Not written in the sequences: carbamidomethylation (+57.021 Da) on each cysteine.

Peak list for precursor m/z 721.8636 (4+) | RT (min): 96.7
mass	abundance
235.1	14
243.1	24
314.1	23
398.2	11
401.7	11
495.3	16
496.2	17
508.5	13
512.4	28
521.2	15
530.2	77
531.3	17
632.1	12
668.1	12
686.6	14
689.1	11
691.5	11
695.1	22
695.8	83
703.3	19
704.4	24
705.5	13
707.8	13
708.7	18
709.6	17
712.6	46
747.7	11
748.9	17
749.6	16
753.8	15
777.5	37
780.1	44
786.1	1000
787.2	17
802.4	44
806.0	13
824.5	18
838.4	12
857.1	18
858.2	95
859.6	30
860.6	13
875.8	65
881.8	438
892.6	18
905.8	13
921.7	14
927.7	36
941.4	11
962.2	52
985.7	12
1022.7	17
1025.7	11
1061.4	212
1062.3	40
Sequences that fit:
- NQATDPHPTGSSLKPFLAYGPAIENMK - 90%
PTMs: none
Calculated monoisotopic mass: 2883.4225 Da
Error: +1.0 ppm
Intensity explained: 69%
Bonds covered: 7 of 26
From protein: Penicillin binding protein 2 (pbpB, A0A0H3KCS5)
Location: 388-414
Residues the ladder does not order: N1-Q2, T4-D5, P6-H7, P8-T9, G10-Y19, P21-K27
Identified fragments:
786.1 → y22^3+
881.8 → y25^3+
1061.4 → y20^2+
858.2 → y24^3+
530.2 → b5
962.2 → y18^2+
802.4 → y7
859.6 → y8
243.1 → b2
314.1 → b3
531.3 → b5 isotope
860.6 → y8 isotope

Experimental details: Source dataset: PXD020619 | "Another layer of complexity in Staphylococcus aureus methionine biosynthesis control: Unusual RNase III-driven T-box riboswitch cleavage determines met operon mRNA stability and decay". The specimen is from Staphylococcus aureus subsp. aureus str. Newman. Enzyme: trypsin. Fragmentation was done with CID. Low-resolution MS/MS; allow 0.5 m/z on fragment masses.